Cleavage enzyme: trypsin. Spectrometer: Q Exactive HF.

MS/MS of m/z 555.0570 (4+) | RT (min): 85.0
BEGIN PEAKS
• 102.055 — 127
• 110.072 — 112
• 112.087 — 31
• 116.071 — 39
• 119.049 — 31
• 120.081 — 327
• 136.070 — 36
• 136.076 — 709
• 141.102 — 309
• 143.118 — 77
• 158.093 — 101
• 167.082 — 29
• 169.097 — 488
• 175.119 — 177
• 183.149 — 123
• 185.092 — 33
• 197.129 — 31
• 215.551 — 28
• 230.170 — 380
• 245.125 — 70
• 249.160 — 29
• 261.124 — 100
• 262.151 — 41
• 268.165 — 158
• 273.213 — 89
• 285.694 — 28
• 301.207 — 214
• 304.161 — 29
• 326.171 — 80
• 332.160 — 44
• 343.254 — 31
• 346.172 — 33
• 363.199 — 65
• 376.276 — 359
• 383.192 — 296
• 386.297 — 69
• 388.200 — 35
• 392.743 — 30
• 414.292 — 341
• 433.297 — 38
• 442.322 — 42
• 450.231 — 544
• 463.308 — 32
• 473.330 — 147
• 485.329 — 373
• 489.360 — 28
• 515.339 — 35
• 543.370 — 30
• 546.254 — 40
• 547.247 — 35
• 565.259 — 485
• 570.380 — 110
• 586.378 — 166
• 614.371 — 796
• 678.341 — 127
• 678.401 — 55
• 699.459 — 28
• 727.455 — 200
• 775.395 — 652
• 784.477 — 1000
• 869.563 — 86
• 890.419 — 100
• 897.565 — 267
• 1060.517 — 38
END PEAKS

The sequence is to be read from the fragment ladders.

The neutral mass calculated from the precursor m/z 555.0570 and charge 4+ is 2216.199 Da.

Start at 19.018 (water plus a proton) and follow the y series from the C-terminus:
y1 175.119: +156.101 = R
y2 262.151: +87.032 = S
y3 363.199: +101.048 = T
y4 450.231: +87.032 = S
y5 565.259: +115.028 = D
y6 678.341: +113.082 = L/I
y7 775.395: +97.054 = P
y8 890.419: +115.024 = D
Final y -> MH+: 1326.79 = an unresolved gap

b ions read from the N-terminal end; the starting point is a proton (1.007):
b1 301.207: +300.200 = A with the terminal +229.16
b2 414.292: +113.085 = L/I
b3 485.329: +71.037 = A
b4 614.371: +129.042 = E
b5 727.455: +113.084 = L/I
b6 784.477: +57.022 = G
b7 897.565: +113.088 = L/I

Between the cleavages of b 897.565 and y 890.419, by the precursor mass: 430.23 = an unresolved gap

What the steps support is (tmt)-ALAELGL{430.23}DPLDSTSR; they leave the rest open. Mass does not tell L from I, so L stands for either.

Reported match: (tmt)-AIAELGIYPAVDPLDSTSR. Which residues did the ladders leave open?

- YPAV: calculated 430.222, observed 430.23
Peptide mass: 2216.189 Da (calculated).

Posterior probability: 99%
Peak labels: immonium E at 102.055 | immonium R-NH3 at 112.087 | immonium Y at 136.076 | int. PA-CO at 141.102 | y1-NH3 at 158.093 | int. PA at 169.097 | y1 at 175.119 | intact tag at 230.170 | y2-NH3 at 245.125 | int. YP at 261.124 | y2 at 262.151 | int. PAV at 268.165 | a1 at 273.213 | b1 at 301.207 | int. DPL at 326.171 | int. YPA at 332.160 | y3-NH3 at 346.172 | y3 at 363.199 | int. PAVD at 383.192 | a2 at 386.297 | y7++ at 388.200 | b2 at 414.292 | y4 at 450.231 | b3 at 485.329 | y5-H2O at 547.247 | y5 at 565.259 | a4 at 586.378 | b4 at 614.371 | y6 at 678.341 | a5 at 699.459 | b5 at 727.455 | y7 at 775.395 | b6 at 784.477 | a7 at 869.563 | y8 at 890.419 | b7 at 897.565